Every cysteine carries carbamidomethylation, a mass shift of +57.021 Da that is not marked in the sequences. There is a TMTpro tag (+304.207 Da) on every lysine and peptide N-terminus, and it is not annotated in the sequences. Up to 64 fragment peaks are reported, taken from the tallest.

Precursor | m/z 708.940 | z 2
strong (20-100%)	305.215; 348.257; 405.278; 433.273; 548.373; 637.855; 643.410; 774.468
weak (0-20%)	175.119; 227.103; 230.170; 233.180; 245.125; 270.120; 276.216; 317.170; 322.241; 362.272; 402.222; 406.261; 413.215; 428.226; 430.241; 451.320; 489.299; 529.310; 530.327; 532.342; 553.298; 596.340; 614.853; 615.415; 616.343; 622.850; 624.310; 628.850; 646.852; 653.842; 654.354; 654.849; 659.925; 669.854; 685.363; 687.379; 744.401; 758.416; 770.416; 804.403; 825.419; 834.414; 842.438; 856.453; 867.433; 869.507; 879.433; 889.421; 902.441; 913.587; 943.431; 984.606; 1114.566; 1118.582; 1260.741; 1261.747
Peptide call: QPIPEPK
Estimated confidence: 0.95
Molecular formula: C53[13C]14H111N11[15N]4O17
Calculated mass: 1415.8633 Da
Intensity explained: 43%
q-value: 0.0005
Source protein: Midasin (MDN1, Q9NU22)
What each peak is: tag ion 305.215; a1 405.278; b1 433.273; y1 451.320; b2 530.327; y2 548.373; a3 615.415; b3 643.410; y4 774.468; b5 869.507; y6 984.606

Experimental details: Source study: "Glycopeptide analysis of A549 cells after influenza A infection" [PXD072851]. Sample conditions: organism: Homo sapiens; influenza A virus; strain: A549; material: cells; fraction: F13. Proteins were proteolysed with trypsin. The experiment used HCD for fragmentation.